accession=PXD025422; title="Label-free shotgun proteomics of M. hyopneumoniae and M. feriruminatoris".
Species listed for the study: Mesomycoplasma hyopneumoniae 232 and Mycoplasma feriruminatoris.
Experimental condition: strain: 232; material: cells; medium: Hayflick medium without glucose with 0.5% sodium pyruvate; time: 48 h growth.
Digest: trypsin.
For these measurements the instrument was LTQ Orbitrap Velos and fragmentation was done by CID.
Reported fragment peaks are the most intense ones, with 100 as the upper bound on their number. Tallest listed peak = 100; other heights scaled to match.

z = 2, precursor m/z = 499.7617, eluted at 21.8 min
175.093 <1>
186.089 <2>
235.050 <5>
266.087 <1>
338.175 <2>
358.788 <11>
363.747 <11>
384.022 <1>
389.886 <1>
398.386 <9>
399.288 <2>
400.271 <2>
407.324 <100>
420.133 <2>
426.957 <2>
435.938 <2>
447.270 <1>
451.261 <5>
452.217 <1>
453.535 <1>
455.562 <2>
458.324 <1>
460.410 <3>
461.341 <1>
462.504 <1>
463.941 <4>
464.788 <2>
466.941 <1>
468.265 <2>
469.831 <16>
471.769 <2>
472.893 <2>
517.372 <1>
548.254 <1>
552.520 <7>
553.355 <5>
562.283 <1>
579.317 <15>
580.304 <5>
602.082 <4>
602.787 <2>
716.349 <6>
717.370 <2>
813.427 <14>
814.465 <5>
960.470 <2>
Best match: ANPHQIYR [99%]
Elemental formula: C44H67N15O12
Calculated mass: 997.5094 Da
Error: -0.5 ppm
Intensity explained: 15%
Bonds covered: 4 of 7
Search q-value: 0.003
Protein match: Large ribosomal subunit protein bL17 (rplQ, Q601I8)
Neutral mass: 997.509 Da
Stretches of unproven order: A1-N2, P3-H4, Y7-R8
Explained peaks: 186.089 b(2), 338.175 y(2), 451.261 y(3), 548.254 b(5), 562.283 y(4)-NH3, 579.317 y(4), 813.427 y(6)